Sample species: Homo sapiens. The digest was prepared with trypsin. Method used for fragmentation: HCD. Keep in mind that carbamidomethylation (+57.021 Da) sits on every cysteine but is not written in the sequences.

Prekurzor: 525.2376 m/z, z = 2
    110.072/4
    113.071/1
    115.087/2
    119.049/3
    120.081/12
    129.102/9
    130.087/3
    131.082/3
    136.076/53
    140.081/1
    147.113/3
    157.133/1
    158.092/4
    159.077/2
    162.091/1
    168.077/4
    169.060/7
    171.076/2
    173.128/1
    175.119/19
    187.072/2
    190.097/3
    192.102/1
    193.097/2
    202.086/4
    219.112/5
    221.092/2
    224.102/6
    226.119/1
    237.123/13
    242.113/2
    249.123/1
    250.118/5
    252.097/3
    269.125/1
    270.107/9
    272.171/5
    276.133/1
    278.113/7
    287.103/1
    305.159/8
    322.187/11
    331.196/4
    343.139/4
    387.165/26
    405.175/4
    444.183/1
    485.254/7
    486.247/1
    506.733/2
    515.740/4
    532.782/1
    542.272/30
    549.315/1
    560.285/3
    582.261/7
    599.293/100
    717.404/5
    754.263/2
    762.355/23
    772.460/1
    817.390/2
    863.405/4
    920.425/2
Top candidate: Q(+0.98)GTYGGYFR (near certain)
Calculated mass: 1048.4614 Da; Mass error: -0.7 ppm; Explained intensity: 67%; Neutral mass: 1048.461 Da
Assignments:
175.119  y1 +R
322.187  y2 +F
485.254  y3 +Y
542.272  y4 +G
599.293  y5 +G
762.355  y6 +Y
863.405  y7 +T
920.425  y8 +G
187.072  b2 +Q(+0.98)G
158.092  y1-NH3
305.159  y2-NH3
582.261  y5-NH3
169.060  b2-H2O
270.107  b3-H2O
159.077  a2
193.097  YG-CO internal
221.092  YG internal
278.113  YGG internal
120.081  Imm-F
136.076  Imm-Y